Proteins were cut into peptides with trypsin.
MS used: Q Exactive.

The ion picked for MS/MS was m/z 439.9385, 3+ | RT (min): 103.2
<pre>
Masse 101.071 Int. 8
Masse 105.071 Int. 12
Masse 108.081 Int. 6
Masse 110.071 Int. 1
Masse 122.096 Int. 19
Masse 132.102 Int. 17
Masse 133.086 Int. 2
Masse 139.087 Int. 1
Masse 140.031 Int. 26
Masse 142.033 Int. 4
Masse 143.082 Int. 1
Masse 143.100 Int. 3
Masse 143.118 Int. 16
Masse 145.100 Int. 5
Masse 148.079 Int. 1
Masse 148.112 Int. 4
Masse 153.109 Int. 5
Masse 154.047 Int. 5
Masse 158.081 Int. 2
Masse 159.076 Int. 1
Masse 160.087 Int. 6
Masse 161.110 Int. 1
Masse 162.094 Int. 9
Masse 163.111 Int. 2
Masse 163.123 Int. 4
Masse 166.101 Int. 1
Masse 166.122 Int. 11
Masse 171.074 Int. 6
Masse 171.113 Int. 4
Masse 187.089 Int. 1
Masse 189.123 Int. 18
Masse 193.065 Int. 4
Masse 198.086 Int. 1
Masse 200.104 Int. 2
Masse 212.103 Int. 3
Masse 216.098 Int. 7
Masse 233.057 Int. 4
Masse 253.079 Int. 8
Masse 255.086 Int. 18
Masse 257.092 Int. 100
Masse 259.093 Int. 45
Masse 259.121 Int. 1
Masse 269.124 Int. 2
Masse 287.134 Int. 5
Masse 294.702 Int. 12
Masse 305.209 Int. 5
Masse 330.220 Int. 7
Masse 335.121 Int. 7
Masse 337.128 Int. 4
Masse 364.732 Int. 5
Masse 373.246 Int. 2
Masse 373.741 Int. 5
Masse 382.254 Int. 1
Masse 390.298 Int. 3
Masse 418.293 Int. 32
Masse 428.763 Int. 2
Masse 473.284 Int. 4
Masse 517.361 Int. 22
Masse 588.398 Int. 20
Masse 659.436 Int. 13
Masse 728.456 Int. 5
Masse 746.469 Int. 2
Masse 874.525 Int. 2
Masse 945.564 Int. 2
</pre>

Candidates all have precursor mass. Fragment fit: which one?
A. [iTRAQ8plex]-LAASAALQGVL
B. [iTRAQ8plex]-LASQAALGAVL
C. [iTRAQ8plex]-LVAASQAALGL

C fits best. Matched b and y ions stand at 2 for A, 2 for B and 10 for C.

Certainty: 99%
Peak assignments: 418.293 -> b1 | 517.361 -> b2 | 588.398 -> b3 | 189.123 -> y2 | 132.102 -> y1 | 659.436 -> b4 | 101.071 -> Q immonium | 305.209 -> whole tag | 287.134 -> internal ASQ | 728.456 -> b5-H2O | 171.113 -> y2-H2O | 390.298 -> a1 | 269.124 -> internal ASQ-H2O | 746.469 -> b5 | 874.525 -> b6 | 373.246 -> y4 | 945.564 -> b7